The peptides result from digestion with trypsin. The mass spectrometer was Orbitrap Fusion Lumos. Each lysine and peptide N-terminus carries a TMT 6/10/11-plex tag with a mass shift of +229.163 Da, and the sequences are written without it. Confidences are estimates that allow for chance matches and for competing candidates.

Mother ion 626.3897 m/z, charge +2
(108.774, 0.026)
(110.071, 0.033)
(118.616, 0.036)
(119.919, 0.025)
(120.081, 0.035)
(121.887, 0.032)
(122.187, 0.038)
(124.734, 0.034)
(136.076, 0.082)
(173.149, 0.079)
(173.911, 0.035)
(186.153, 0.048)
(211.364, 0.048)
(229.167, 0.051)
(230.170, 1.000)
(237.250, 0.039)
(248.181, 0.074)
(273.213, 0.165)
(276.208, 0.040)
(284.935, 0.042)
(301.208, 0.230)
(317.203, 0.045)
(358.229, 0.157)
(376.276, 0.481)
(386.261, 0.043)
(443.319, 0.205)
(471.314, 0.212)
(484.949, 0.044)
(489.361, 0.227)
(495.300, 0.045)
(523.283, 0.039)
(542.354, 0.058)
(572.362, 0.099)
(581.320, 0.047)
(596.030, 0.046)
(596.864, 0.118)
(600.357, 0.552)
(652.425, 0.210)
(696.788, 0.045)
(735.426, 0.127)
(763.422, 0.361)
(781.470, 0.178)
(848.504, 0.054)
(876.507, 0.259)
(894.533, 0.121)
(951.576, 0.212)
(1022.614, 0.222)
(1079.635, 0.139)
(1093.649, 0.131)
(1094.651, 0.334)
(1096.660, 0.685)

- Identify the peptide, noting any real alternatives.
  AGLEYLK - 99%

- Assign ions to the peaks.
  136.076 imm(Y), 230.170 whole tag, 273.213 a1, 301.208 b1, 358.229 b2, 376.276 y1, 443.319 a3, 471.314 b3, 489.361 y2, 572.362 a4, 600.357 b4, 652.425 y3, 735.426 a5, 763.422 b5, 781.470 y4, 848.504 a6, 876.507 b6, 951.576 y6

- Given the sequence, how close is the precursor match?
  The calculated m/z is 626.3893, so the error is +0.7 ppm.

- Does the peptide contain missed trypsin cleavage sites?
  Zero missed sites.

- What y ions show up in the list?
  y1, y2, y3, y4 and y6.

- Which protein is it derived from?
  WD repeat-containing protein 3 (A0A8C0SI43), residues 900 to 906; the same sequence is also encoded elsewhere (other genes: 3).